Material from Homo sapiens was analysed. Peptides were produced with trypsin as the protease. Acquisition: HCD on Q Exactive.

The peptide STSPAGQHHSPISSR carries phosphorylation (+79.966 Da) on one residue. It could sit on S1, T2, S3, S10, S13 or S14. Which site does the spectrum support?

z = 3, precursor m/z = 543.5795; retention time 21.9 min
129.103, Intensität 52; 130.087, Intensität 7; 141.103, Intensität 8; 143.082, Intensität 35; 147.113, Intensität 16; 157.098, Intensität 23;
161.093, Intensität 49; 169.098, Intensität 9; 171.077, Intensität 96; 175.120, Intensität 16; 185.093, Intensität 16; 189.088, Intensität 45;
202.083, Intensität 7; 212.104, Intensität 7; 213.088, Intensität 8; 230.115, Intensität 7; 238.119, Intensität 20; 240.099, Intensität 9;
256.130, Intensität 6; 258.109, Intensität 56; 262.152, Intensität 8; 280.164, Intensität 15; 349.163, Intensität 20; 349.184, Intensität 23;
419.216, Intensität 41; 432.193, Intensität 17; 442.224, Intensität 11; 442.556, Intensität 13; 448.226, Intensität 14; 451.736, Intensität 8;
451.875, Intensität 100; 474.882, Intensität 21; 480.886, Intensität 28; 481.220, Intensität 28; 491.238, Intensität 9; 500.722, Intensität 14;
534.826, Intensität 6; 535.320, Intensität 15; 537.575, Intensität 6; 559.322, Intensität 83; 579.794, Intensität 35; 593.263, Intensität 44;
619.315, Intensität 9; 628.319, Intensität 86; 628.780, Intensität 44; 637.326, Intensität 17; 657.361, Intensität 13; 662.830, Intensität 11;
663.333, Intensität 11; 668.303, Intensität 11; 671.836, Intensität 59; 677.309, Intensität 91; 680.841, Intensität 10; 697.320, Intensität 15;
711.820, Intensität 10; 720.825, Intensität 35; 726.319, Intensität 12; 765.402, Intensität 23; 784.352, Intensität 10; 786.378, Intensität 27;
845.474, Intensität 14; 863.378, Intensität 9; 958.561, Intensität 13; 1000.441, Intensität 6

A modification at S10 accounts for y5++ at 280.164, y3 at 349.184 and y5 at 559.322, whereas one at S13 does not. Ion(s) y5++ at 280.164, y3 at 349.184 and y5 at 559.322: match for S10, no match for S14. Ion(s) y10++ at 593.263, y11++ at 628.780 and y12++ at 677.309: match for S10, no match for S3. Localized to S10: STSPAGQHHS(ph)PISSR.

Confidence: 99%
Ions assigned:
* 451.875 = y12+++
* 171.077 = b2-H2O
* 677.309 = y12++
* 628.319 = y12-H3PO4++
* 559.322 = y5
* 671.836 = y13-H3PO4++
* 258.109 = b3-H2O
* 161.093 = a2
* 189.088 = b2
* 628.780 = y11++
* 593.263 = y10++
* 579.794 = y11-H3PO4++
* 720.825 = y13++
* 481.220 = y13+++ M+1
* 480.886 = y13+++
* 349.184 = y3
* 157.098 = SP-CO internal
* 765.402 = y7-H3PO4
* 238.119 = SPA-H2O internal
* 432.193 = y7++
* 175.120 = y1
* 185.093 = SP internal
* 280.164 = y5++
* 500.722 = y8++
* 726.319 = y6
* 668.303 = y12-H2O++
* 711.820 = y13-H2O++
* 169.098 = PA internal
* 491.238 = PAGQH internal
* 863.378 = y7
* 262.152 = y2
* 451.736 = y8-H3PO4++
* 141.103 = PA-CO internal
* 1000.441 = y8
* 537.575 = precursor-H2O+++
* 256.130 = SPA internal